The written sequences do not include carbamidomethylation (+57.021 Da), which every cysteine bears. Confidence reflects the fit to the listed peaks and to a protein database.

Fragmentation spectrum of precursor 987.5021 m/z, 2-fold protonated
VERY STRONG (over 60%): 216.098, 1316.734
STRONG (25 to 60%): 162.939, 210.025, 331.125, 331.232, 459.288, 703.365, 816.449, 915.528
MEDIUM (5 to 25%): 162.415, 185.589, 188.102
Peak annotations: [(188.102, "a2"), (216.098, "b2"), (331.125, "b3"), (331.232, "y3"), (459.288, "y4"), (703.365, "y6"), (816.449, "y7"), (915.528, "y8")]
Proposed sequence: NTDNTLGTEIVIEDQIAK 0.90
Calculated monoisotopic mass: 1972.9953 Da | Order not shown by the fragments: N1-T2, N4-I10, E13-D14, I16-K18

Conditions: Tissue lysis, acetone precipitation, reduction and alkylation, trypsin digestion, ZipTip C18 cleanup; nano-LC on a 50 cm PepMap C18 column with a Q Exactive, data-dependent top-10 HCD, label-free quantification. Sample conditions: organism: Carassius carassius. Proteins were cut into peptides with trypsin. Source instrument: Q Exactive.